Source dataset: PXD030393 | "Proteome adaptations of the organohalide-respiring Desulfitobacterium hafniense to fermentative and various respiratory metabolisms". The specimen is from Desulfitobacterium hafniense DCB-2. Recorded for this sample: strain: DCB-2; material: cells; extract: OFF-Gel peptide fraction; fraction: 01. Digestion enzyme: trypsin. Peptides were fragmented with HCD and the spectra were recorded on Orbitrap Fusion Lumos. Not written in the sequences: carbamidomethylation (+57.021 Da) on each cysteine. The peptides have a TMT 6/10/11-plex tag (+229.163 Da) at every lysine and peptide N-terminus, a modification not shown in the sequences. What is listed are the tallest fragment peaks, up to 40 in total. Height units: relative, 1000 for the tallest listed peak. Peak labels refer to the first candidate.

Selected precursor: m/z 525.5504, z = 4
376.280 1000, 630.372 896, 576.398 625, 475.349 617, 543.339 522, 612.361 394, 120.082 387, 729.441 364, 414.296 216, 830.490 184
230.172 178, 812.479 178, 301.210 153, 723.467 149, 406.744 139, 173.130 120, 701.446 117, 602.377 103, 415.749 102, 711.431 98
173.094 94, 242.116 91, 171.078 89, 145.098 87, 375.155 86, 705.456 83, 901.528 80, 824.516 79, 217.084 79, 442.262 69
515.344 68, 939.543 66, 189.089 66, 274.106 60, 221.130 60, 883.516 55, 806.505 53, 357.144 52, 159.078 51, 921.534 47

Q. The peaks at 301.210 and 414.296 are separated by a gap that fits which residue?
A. The separation is 113.086, consistent with leucine or isoleucine (L/I) at residue mass 113.084.

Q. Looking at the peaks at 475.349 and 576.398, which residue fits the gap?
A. Taking the difference yields 101.049, in agreement with threonine (T), residue mass 101.048.

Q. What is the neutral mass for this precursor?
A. It is 2098.172 Da, since (m/z − 1.00728) × 4 gives that value.

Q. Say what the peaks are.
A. 376.28 y1, 475.35 y2, 576.40 y3, 723.47 y4, 824.52 y5, 939.54 y6, 301.21 b1, 414.30 b2, 543.34 b3, 630.37 b4, 729.44 b5, 830.49 b6, 901.53 b7, 705.46 y4-18, 806.51 y5-18, 921.53 y6-18, 612.36 b4-18, 711.43 b5-18, 812.48 b6-18, 883.52 b7-18, 515.34 a3, 602.38 a4, 701.45 a5, 145.10 int TA-28, 159.08 int SA, 171.08 int TS-18, 173.09 int TA, 189.09 int TS, 217.08 int ES, 274.11 int SAD, 375.16 int TSAD, 120.08 imm(F), 230.17 cleaved tag

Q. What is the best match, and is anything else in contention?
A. ALESVTATSADTFTVK
ID confidence: firm, 99%
Competing matches: -

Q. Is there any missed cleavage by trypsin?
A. It has none.

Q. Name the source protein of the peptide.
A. Putative cell wall binding repeat 2-containing protein (Dhaf_4483, B8FWI6), residues 311 to 326.

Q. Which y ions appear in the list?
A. y1, y2, y3, y4, y5 and y6.

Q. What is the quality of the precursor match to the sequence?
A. By calculation the m/z is 525.5464, which means an error of +7.7 ppm.